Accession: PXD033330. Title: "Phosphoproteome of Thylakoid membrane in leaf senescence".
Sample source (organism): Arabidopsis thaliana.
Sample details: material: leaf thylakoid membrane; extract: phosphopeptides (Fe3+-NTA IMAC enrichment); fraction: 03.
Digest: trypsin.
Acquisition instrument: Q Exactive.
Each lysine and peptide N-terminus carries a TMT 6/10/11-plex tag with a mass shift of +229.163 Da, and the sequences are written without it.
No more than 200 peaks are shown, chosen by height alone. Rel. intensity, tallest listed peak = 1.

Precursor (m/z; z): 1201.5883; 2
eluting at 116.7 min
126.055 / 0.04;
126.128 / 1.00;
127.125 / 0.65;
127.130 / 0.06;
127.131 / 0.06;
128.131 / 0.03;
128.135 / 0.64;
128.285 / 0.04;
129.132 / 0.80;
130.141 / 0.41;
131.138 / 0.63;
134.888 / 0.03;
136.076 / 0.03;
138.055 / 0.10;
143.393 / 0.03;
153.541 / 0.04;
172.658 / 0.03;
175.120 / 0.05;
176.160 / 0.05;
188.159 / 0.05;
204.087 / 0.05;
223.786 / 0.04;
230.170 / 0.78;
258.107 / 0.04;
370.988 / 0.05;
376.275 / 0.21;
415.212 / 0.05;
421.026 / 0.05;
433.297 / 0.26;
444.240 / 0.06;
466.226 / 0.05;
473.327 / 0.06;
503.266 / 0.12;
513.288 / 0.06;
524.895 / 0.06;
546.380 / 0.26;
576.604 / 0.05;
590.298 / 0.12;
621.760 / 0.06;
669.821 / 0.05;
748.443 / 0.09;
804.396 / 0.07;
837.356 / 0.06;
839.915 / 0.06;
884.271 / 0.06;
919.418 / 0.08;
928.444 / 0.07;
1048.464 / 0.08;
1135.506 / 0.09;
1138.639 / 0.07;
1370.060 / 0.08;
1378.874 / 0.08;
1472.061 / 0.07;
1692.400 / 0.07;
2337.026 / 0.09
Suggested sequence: SGESVDDESENYLSDLGK
How sure: secure, 99%
Chemical formula: C95[13C]8H162N22[15N]2O41
Precursor mass error: +3.4 ppm
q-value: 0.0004
Explained peaks:
| m/z | ion |
|---|---|
| 376.275 | y1 +K |
| 433.297 | y2 +G |
| 546.380 | y3 +L |
| 748.443 | y5 +SD |
| 1138.639 | y8 +NYL |
| 503.266 | b3 +SGE |
| 590.298 | b4 +S |
| 804.396 | b6 +VD |
| 919.418 | b7 +D |
| 1048.464 | b8 +E |
| 1135.506 | b9 +S |
| 136.076 | imm Y |
| 230.170 | intact tag |
| 126.128 | reporter ion |
| 127.125 | reporter ion |
| 127.130 | reporter ion |
| 127.131 | reporter ion |
| 128.131 | reporter ion |
| 128.135 | reporter ion |
| 129.132 | reporter ion |
| 130.141 | reporter ion |
| 131.138 | reporter ion |